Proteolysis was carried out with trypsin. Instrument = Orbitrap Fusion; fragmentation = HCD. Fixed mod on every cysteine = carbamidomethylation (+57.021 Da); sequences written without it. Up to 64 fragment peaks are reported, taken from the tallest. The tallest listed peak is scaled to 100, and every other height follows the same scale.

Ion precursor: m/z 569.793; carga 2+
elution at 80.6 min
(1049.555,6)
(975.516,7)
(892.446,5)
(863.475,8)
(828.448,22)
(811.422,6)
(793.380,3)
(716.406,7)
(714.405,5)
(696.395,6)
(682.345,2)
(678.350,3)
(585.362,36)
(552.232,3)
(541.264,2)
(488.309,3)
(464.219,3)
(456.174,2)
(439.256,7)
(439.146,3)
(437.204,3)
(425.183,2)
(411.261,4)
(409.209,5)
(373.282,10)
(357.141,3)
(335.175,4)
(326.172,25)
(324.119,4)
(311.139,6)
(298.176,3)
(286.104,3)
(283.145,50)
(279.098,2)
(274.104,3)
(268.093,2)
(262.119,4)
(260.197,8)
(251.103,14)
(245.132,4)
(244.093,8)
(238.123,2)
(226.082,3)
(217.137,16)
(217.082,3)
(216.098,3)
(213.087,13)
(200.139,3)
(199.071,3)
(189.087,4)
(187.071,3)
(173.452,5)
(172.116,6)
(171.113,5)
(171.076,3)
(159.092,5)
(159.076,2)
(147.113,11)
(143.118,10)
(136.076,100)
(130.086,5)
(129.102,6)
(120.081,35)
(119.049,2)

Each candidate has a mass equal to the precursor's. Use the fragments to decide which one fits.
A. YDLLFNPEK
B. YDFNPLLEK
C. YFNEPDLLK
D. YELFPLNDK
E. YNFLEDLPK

C

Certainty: 99%
Identified fragments: {"imm. Y": 136.076, "a2": 283.145, "y5": 585.362, "imm. F": 120.081, "internal-PDL": 326.172, "y7": 828.448, "internal-PD": 213.087, "y1": 147.113, "y3": 373.282, "y2": 260.197, "internal-NE": 244.093, "internal-PDLL": 439.256, "y8": 975.516, "y6-H2O": 696.395, "b2": 311.139, "y1-H2O": 129.102, "y7-NH3": 811.422, "y6": 714.405, "y1-NH3": 130.086, "internal-FN": 262.119, "y4": 488.309, "internal-NE-CO": 216.098, "internal-NE-H2O": 226.082, "b3": 425.183, "internal-NEPD": 456.174}